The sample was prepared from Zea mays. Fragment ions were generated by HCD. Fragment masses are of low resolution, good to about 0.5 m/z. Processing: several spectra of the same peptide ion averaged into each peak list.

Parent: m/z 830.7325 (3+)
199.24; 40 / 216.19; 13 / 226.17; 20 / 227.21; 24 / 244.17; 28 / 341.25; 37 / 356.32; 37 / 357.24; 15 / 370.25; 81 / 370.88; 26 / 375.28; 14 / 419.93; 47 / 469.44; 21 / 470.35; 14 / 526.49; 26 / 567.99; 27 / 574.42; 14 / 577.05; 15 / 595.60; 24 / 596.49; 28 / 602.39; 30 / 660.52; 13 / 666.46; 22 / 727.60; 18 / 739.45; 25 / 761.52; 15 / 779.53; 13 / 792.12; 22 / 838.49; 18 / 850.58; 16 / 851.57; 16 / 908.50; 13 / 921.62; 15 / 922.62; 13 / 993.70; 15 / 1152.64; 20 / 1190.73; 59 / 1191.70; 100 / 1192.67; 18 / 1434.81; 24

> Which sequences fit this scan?
RDAC[Carbamidomethyl]VHVVNTWDEFTTALNNK 99%

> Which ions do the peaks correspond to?
375.28 is y3, 660.52 is y6, 761.52 is y7, 908.50 is y8, 602.39 is b5, 739.45 is b6, 370.25 is b6++, 838.49 is b7, 419.93 is b7++, 469.44 is b8++, 526.49 is b9++, 727.60 is b12++, 792.12 is b13++, 574.42 is a5, 244.17 is a2 or y2-NH3, 567.99 is b10-H2O++ or y10-H2O++, 577.05 is y10++ or b10++, 1152.64 is y10 or b10

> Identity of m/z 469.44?
At m/z 469.44: b8++, corresponding to the first 8 residues (RDACVHVV), charge 2+.

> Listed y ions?
y3, y6, y7 and y8.

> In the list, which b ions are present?
b5, b6, b7, b8, b9, b12 and b13.